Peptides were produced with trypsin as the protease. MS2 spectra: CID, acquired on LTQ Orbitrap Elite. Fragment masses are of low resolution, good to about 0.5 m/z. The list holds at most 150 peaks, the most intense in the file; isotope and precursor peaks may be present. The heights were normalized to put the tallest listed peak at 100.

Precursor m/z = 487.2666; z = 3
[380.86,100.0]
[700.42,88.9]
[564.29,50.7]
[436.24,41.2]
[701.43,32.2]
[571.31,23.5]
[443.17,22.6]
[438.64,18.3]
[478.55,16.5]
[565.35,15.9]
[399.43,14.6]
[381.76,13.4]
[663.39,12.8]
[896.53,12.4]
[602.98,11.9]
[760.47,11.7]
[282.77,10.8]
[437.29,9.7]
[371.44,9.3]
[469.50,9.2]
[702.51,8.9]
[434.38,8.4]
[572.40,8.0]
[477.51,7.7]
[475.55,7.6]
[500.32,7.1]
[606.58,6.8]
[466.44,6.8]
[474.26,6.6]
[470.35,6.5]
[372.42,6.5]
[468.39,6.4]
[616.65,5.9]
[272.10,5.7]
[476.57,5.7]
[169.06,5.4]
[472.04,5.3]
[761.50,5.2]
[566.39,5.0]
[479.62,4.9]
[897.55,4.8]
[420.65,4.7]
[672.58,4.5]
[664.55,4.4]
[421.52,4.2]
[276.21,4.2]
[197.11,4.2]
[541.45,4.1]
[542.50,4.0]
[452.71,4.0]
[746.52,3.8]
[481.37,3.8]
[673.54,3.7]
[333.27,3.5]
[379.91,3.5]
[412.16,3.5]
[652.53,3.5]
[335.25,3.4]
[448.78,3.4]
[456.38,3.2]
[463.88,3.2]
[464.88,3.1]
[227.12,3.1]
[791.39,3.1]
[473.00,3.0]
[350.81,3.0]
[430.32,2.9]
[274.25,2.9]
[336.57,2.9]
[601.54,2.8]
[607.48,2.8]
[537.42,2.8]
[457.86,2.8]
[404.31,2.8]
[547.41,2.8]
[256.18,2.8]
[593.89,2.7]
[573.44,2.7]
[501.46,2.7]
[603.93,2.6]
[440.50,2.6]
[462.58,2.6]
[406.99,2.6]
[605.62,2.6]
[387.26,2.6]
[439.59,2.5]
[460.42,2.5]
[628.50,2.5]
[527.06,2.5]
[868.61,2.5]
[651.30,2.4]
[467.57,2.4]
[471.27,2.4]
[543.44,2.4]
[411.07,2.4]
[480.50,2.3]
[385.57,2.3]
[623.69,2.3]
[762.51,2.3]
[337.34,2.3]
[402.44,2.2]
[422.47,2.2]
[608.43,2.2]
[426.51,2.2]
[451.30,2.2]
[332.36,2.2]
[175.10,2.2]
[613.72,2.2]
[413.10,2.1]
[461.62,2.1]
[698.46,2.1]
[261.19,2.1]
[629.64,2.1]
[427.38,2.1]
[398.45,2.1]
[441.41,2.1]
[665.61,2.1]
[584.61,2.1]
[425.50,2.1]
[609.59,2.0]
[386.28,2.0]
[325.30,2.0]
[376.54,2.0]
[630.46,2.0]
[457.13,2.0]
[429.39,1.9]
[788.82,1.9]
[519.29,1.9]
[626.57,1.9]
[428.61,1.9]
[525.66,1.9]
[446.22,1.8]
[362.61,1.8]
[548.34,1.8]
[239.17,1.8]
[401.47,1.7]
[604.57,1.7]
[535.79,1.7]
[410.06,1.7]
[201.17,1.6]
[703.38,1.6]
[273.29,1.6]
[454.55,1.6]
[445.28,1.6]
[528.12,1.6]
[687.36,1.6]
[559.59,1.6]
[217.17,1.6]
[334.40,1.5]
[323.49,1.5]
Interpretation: VRMLAEPVKTC(+57.02)R
Confidence: 99%
Modifications: carbamidomethylation on C11 | Calculated monoisotopic mass: 1458.7799 Da | Precursor error: -1.3 ppm | Protein: Methylcytosine dioxygenase TET2 (TET2, Q6N021) | Location: 1454-1465 | Measured neutral mass: 1458.778 Da
Annotation:
175.10	y(1)
256.18	b(2)
282.77	y(4)^2+
335.25	y(2)
380.86	y(6)^2+
387.26	b(3)
399.43	b(7)^2+
436.24	y(3)
437.29	y(3) isotope
500.32	b(4)
501.46	b(4) isotope
564.29	y(4)
565.35	y(4) isotope
571.31	b(5)
572.40	b(5) isotope
602.98	y(10)^2+
663.39	y(5)
664.55	y(5) isotope
700.42	b(6)
701.43	b(6) isotope
760.47	y(6)
761.50	y(6) isotope
896.53	b(8)
897.55	b(8) isotope